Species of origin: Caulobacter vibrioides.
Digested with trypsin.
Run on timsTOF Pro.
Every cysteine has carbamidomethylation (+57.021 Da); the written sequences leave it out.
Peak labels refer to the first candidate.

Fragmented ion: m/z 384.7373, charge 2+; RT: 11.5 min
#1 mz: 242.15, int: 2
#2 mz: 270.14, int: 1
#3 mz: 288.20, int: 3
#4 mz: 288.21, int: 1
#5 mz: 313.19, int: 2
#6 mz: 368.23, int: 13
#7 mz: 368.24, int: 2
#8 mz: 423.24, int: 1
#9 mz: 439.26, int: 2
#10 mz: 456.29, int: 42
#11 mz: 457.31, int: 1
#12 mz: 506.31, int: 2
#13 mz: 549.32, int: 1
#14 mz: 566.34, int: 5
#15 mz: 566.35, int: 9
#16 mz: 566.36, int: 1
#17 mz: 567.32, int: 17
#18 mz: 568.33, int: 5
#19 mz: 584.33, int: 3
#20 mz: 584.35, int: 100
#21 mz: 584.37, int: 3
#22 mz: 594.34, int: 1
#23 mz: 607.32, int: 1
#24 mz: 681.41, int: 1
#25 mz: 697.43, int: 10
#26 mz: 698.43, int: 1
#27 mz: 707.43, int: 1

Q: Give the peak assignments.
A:
* 288.21 = y2
* 456.29 = y4
* 584.35 = y5
* 697.43 = y6
* 313.19 = b3
* 368.23 = y3-NH3
* 439.26 = y4-NH3
* 567.32 = y5-NH3
* 242.15 = int. LQ

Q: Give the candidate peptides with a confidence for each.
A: ALQAPIR, 95%

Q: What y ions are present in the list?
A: y2, y4, y5 and y6.

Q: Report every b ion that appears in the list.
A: b3.

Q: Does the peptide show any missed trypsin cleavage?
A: No.